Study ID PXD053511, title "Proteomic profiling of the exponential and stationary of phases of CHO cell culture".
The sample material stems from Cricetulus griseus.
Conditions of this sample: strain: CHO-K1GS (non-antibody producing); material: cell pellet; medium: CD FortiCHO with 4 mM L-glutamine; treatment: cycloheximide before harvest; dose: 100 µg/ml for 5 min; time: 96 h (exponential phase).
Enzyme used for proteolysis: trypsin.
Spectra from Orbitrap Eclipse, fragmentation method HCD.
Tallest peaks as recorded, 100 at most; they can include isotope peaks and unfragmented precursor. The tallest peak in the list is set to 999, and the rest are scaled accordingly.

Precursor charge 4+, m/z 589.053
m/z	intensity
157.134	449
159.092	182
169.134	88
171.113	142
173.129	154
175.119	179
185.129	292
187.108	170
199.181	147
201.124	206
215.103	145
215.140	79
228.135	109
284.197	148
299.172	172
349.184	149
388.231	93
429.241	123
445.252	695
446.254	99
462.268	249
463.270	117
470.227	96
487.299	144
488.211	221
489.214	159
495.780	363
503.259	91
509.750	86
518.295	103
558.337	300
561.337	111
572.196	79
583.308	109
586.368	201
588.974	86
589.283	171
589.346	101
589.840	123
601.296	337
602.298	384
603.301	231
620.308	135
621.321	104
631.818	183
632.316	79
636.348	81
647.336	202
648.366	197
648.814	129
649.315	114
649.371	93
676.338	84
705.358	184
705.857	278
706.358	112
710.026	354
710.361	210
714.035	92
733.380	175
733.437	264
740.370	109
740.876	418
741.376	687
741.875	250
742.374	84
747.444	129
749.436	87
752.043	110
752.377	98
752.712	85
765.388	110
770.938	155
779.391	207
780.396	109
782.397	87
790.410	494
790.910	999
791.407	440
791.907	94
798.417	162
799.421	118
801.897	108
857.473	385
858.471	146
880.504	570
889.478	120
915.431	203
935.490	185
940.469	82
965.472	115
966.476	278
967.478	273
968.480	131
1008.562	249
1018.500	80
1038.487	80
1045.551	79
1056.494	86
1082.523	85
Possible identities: {"VDLFYLHAPDHSTPIEETLR": "90%"}
Modifications: none
Chemical formula: C107H161N27O33
Theoretical neutral mass: 2352.1750 Da
Neutral mass: 2352.183 Da
Order taken from the database: L3-L6, H7-H11, S12-T13, P14-I15, E17-L19
Annotated peaks: y1 175.119, a2 187.108, b2 215.103, y7^2 429.241, y4 518.295, b5-H2O 620.308, y5 647.336, y19^3 752.043, y19^3 M+1 752.377, y19^3 M+2 752.712, y14^2 801.897, y7 857.473, y7 M+1 858.471, y9 1045.551
Probably co-isolated: RTDDIPVWDQEFLK, 3+, precursor 587.97. Ions: b4 488.211, b5 601.296, y6 779.391, y7 965.472